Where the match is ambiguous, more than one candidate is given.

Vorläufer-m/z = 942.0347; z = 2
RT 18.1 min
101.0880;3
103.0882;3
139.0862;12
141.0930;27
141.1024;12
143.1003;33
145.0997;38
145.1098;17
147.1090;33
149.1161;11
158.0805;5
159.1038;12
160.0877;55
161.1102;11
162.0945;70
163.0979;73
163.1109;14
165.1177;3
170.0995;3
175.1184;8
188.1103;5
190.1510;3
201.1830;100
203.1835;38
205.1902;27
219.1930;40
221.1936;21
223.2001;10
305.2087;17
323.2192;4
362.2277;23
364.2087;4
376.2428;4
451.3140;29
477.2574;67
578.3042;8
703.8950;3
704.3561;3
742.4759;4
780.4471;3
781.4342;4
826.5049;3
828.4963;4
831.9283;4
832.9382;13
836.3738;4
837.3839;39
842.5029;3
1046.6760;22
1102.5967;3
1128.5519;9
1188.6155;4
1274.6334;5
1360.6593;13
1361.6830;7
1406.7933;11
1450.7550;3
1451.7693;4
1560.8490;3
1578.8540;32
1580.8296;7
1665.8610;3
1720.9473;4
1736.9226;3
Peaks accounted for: 305.2087 tag ion; 362.2277 b1; 451.3140 y1; 477.2574 b2; 578.3042 b3; 703.8950 y7 2+; 704.3561 b5-H2O; 837.3839 b6; 1046.6760 y3; 1406.7933 y7
Best match: (+304.21)-GDTSGDYK(+304.21)K(+304.21) (98%)
Molecular formula: C61[13C]21H135N20[15N]3O26
Intensity explained: 21%
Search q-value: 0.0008
Protein: Annexin A5 (ANXA5, P08758)
Neutral mass: 1882.055 Da
Order taken from the database: S4-D6, Y7-K8

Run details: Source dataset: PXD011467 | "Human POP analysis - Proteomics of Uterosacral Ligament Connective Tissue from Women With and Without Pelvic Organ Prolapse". The origin of the sample is Homo sapiens. Recorded for this sample: material: uterosacral ligament connective tissue. Digested with trypsin. Run on Q Exactive.